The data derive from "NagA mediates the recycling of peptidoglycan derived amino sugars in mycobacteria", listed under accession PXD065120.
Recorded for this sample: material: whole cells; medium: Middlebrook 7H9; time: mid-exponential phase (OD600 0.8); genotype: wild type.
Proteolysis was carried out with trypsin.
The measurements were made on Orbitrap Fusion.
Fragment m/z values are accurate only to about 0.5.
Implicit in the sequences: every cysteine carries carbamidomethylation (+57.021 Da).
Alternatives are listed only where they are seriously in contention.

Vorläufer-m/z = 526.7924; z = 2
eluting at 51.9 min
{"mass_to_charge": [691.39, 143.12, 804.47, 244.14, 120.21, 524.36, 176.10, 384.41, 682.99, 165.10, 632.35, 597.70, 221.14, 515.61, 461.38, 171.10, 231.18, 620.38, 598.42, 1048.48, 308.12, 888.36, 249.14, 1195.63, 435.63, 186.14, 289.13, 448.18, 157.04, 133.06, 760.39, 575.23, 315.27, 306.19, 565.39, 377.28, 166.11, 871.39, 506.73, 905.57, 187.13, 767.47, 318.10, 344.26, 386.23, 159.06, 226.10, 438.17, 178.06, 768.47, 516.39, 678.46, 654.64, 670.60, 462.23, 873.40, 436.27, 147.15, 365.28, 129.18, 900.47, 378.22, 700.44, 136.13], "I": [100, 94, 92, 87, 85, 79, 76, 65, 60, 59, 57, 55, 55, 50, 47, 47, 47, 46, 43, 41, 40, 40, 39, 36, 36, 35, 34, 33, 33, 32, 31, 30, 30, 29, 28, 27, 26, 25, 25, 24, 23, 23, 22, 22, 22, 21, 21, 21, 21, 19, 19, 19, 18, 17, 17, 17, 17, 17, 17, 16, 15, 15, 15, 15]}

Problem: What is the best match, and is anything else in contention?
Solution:
1) FTIAAYAAPK (confident)

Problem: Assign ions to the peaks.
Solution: 147.15 y(1) +K; 244.14 y(2) +P; 315.27 y(3) +A; 386.23 y(4) +A; 620.38 y(6) +AY; 691.39 y(7) +A; 804.47 y(8) +I; 905.57 y(9) +T; 249.14 b(2) +FT; 129.18 y(1)-H2O; 226.10 y(2)-H2O; 231.18 b(2)-H2O; 344.26 b(3)-H2O; 221.14 a(2); 136.13 Y immonium

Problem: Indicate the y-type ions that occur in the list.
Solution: y1, y2, y3, y4, y6, y7, y8 and y9.